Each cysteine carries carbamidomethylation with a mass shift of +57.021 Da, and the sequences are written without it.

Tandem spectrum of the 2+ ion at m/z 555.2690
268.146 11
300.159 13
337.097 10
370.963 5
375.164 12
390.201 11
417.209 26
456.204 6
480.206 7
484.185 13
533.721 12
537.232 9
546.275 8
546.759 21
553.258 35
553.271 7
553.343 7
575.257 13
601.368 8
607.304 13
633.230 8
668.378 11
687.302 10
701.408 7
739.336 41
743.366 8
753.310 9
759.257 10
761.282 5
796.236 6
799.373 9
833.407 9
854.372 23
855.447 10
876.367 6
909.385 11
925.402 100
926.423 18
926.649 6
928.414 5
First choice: AIADWYNEK
Probability correct: 99%
Modifications: none
Formula: C51H72N12O16
Theoretical neutral mass: 1108.5189 Da
Mass error: +4.1 ppm
Explained intensity: 41%
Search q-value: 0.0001
From protein: RNA-binding protein RO60 (RO60, P10155)
Measured neutral mass: 1108.523 Da
Order not shown by the fragments: A1-I2, N7-K9
Fragment matches: 390.20 -> y3; 553.26 -> y4; 739.34 -> y5; 854.37 -> y6; 925.40 -> y7; 546.76 -> prec-17^2+

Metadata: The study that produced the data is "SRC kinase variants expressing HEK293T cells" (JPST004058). The sample was obtained from Homo sapiens. Digestion enzyme: trypsin.